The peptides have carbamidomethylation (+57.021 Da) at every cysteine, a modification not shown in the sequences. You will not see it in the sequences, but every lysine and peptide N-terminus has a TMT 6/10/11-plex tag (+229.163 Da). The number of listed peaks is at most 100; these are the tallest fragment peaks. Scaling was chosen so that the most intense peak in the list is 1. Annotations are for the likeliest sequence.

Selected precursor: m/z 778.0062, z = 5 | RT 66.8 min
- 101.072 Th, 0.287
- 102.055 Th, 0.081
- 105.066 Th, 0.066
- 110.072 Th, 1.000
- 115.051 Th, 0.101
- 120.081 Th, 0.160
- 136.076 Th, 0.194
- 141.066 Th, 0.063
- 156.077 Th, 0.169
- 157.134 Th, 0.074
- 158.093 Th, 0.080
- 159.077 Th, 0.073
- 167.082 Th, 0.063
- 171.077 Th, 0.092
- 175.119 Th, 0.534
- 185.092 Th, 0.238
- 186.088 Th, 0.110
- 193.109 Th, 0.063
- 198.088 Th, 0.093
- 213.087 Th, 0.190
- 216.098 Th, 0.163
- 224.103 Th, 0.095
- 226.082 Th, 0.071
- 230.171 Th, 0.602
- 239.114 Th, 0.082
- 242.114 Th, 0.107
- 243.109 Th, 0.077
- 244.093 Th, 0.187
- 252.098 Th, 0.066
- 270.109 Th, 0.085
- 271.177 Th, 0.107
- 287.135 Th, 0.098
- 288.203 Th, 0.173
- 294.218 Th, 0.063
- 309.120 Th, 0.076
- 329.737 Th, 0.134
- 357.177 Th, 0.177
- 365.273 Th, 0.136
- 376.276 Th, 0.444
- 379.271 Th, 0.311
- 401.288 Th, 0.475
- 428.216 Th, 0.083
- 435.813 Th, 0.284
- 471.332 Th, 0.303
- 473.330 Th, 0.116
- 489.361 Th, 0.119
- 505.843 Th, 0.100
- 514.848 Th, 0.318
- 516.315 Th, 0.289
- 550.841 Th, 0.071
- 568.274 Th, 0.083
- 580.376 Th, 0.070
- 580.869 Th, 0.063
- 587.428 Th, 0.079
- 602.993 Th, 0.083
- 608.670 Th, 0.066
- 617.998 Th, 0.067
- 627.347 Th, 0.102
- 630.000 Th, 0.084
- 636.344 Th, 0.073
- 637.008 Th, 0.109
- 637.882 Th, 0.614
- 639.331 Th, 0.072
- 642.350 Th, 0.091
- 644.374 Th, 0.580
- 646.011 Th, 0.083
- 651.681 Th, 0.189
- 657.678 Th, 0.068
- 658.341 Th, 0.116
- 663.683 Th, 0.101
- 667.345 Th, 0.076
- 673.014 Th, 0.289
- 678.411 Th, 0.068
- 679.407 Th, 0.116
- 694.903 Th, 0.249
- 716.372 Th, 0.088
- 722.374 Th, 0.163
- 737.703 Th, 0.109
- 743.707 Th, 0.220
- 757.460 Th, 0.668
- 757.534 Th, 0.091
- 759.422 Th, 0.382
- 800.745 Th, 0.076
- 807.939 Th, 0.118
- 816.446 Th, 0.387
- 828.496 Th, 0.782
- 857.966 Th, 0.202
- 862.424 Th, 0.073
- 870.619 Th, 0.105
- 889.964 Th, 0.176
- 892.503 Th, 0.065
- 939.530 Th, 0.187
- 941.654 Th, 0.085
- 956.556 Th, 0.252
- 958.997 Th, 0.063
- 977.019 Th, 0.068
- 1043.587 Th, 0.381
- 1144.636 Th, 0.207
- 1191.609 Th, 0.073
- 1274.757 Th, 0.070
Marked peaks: 175.119 = y1; 288.203 = y2; 401.288 = y3; 516.315 = y4; 644.374 = y5; 757.460 = y6; 828.496 = y7; 956.556 = y8; 1043.587 = y9; 1144.636 = y10; 587.428 = b1; 294.218 = b1^2+; 329.737 = b2^2+; 757.534 = b3; 379.271 = b3^2+; 870.619 = b4; 435.813 = b4^2+; 941.654 = b5; 471.332 = b5^2+; 514.848 = b6^2+; 1274.757 = b8; 637.882 = b8^2+; 694.903 = b9^2+; 759.422 = b10^2+; 816.446 = b11^2+; 889.964 = b12^2+; 639.331 = b13^3+; 673.014 = b14^3+; 743.707 = b16^3+; 158.093 = y1-NH3; 271.177 = y2-NH3; 627.347 = y5-NH3; 939.530 = y8-NH3; 505.843 = b6-H2O^2+; 807.939 = b11-NH3^2+; 115.051 = internal GG; 141.066 = internal AS-H2O; 159.077 = internal AS; 185.092 = internal PD-CO; 186.088 = internal GQ; 198.088 = internal SQ-H2O; 213.087 = internal PD; 216.098 = internal SQ; 226.082 = internal NE-H2O; 239.114 = internal HT; 243.109 = internal GGQ; 244.093 = internal NE; 287.135 = internal QGT; 357.177 = internal IQD; 428.216 = internal AIQD; 568.274 = internal PDIGGQ; 101.072 = imm(Q); 102.055 = imm(E); 110.072 = imm(H); 230.171 = tag ion
Match: KAVLASMDNENM(+15.99)HTPDIGGQGTTSQAIQDIIR 99%
Mods: oxidation on M12
Calculated monoisotopic mass: 3884.9766 Da
Error: +4.6 ppm
Source protein: Isocitrate dehydrogenase [NAD] subunit gamma 1, mitochondrial (Idh3g, P70404)
Location: 350-381
Residues the ladder does not order: M7-D8, P15-D16, I17-T22

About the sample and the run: This sample is of Mus musculus origin. Sample conditions: material: skeletal muscle. Proteins were digested with trypsin. These spectra were measured on Q Exactive HF.